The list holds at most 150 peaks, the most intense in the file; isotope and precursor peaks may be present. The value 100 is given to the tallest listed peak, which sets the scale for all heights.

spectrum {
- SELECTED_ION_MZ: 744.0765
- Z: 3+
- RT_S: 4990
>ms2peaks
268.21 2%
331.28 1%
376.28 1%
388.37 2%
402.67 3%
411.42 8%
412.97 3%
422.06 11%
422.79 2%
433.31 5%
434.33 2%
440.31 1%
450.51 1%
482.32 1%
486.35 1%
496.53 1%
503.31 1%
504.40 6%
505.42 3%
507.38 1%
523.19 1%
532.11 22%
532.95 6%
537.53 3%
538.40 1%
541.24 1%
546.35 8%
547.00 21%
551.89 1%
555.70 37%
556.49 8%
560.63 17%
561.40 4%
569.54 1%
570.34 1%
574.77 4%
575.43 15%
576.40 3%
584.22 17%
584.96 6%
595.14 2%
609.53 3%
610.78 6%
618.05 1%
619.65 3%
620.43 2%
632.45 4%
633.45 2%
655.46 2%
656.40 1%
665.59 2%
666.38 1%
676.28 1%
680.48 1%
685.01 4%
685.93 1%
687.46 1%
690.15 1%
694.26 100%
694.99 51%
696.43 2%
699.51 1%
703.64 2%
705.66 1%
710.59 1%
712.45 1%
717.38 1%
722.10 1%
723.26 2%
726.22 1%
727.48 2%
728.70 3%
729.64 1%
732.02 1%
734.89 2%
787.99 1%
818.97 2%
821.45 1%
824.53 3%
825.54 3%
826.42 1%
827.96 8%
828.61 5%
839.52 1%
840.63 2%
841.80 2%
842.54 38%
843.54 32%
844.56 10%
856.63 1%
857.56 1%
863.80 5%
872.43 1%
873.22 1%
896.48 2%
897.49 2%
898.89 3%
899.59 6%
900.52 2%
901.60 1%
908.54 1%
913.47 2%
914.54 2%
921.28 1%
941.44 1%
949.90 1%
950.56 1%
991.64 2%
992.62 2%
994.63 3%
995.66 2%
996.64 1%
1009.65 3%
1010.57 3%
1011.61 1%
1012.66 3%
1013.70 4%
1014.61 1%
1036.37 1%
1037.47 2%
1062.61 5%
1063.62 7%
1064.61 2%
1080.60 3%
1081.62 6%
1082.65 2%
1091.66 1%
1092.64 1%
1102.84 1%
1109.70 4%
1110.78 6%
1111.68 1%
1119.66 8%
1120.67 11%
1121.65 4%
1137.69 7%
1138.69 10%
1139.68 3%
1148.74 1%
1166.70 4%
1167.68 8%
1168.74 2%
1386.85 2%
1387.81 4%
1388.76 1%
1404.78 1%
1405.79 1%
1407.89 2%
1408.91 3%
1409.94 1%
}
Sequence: (+229.16)-TGPP(+15.99)GPSGIAGPPGPP(+15.99)GAAGK(+229.16) (45%) / (+229.16)-TGPPGPSGIAGPP(+15.99)GPP(+15.99)GAAGK(+229.16) (15%) / (+229.16)-TGPP(+15.99)GPSGIAGPPGP(+15.99)PGAAGK(+229.16) (5%)
The doubt is over which residue is modified.
Matched peaks for the first candidate:
b14++	694.99
y7	842.54
b10-H2O++	532.11
b11-H2O++	560.63
y4	575.43
y7++	422.06
b11-H2O	1119.66
b11	1137.69
y3	504.40
b10-H2O	1062.61
y2	433.31
b17++	828.61
y5	632.45
b10	1080.60
y4 iso1	576.40
y7-H2O	824.53
b9	1009.65
b5	655.46
b9-H2O	991.64
y5 iso1	633.45
b5 iso1	656.40

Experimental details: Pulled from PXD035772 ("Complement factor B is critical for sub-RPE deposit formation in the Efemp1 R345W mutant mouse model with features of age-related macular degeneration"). Sample: Mus musculus. Proteins were proteolysed with trypsin. Acquisition: CID on Orbitrap Fusion Lumos. MS2 resolution: low (0.5 m/z tolerance).